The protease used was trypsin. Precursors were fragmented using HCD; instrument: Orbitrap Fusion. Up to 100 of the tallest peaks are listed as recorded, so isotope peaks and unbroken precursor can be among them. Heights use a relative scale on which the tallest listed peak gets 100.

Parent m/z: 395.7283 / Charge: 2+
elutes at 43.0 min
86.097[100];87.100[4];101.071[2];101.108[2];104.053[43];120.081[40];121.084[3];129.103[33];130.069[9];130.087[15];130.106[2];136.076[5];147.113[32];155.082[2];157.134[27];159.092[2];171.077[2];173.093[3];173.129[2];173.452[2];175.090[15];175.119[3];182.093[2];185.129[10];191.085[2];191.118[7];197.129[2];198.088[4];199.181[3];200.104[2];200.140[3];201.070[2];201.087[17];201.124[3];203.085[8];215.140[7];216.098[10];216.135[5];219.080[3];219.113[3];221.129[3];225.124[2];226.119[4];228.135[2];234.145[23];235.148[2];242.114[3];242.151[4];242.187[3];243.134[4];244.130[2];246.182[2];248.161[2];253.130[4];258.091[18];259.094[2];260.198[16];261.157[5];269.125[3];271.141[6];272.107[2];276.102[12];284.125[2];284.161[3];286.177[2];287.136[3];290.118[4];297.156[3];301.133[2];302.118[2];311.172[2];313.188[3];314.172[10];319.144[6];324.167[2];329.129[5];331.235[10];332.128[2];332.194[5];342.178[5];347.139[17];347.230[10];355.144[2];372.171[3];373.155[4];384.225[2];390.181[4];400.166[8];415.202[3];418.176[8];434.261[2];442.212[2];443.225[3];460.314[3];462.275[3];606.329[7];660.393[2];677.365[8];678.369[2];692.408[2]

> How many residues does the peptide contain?
8 residues in total.

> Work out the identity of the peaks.
y1+ +K (147.113), y2+ +L (260.198), y3+ +A (331.235), y4+ +M (462.275), y6+ +GS (606.329), y7+ +A (677.365), b2+ +IA (185.129), b3+ +G (242.151), y1-H2O+ (129.103), y1-NH3+ (130.087), y2-H2O+ (242.187), b4-H2O+ (311.172), b5-H2O+ (442.212), a2+ (157.134), AGS-H2O internal (198.088), AGS internal (216.098), GSM-H2O internal (258.091), SMA-H2O internal (272.107), GSM internal (276.102), SMA internal (290.118), AGSM internal (347.139), L/I immonium (86.097), K immonium (101.108), M immonium (104.053), L/I immonium M+1 (87.100), y1-H2O+ M+1 (130.106), GSM-H2O internal M+1 (259.094), y7+ M+1 (678.369)

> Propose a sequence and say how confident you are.
IAGSMALK, probability 0.99

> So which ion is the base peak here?
Identity of m/z 86.097: L/I immonium - the immonium ion of leucine or isoleucine.

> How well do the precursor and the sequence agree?
Theoretical m/z 395.7282; mass error +0.2 ppm.

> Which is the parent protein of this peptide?
Elongation factor G (fusA, Q8R602), residues 584 to 591.